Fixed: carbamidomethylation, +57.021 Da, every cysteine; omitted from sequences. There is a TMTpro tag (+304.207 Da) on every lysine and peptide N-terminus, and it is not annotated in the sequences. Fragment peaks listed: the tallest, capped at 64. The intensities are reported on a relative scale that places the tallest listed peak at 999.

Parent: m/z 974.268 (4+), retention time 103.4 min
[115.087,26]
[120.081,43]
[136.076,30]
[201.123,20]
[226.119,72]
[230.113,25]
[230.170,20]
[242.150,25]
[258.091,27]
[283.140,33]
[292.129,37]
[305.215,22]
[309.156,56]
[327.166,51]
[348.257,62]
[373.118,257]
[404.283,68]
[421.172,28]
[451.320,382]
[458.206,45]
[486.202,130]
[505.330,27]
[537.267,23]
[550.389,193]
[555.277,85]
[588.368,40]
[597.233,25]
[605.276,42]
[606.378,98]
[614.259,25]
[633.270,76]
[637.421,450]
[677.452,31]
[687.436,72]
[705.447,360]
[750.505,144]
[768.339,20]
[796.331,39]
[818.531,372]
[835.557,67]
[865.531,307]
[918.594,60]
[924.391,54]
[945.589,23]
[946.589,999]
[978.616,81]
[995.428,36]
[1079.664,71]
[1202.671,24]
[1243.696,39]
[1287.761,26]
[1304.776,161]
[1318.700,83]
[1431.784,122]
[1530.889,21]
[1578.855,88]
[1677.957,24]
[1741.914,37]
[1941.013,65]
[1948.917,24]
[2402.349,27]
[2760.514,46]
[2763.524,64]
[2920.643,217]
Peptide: VTTVLQPCDLFYQATQFGTDPQTIDISVK
Conf.: 0.99
Other possibilities: n/a
Chemical formula: C163[13C]14H279N37[15N]4O54S
Monoisotopic mass: 3893.0418 Da
Neutral mass: 3893.043 Da
Stretches of unproven order: P7-D9, Q13-A14, T15-D20, P21-Q22
Peak assignments:
120.081: F immonium
136.076: Y immonium
201.123: int(TV)
226.119: int(QP)
230.113: int(TQ)
242.150: int(LQ)
258.091: int(PC)
292.129: int(YQ)
305.215: whole tag
309.156: int(PQT-H2O)
327.166: int(PQT)
373.118: int(PCD)
404.283: b_1
421.172: int(FGTD)
451.320: y_1
486.202: int(PCDL)
505.330: b_2
550.389: y_2
555.277: int(PQTID)
588.368: b_3-H2O
606.378: b_3
633.270: int(PCDLF)
637.421: y_3
677.452: a_4
687.436: b_4-H2O
705.447: b_4
750.505: y_4
796.331: int(PCDLFY)
818.531: b_5
865.531: y_5
918.594: a_6
946.589: b_6
978.616: y_6
1079.664: y_7
1304.776: y_9
1318.700: b_9
1431.784: b_10
1578.855: b_11
1741.914: b_12
1941.013: b_14

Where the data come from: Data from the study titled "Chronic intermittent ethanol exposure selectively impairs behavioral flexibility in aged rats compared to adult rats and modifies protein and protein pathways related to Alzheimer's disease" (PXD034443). Sample organism: Rattus norvegicus. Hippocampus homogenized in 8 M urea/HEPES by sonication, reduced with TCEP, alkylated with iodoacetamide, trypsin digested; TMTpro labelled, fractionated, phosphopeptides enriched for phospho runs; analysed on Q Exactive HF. Sample conditions: material: hippocampus; time: aged (70 weeks old at start); tmt mix: ethanol gavage and water gavage rats; fraction: 11. Proteins were digested with trypsin. Instrument: Q Exactive HF.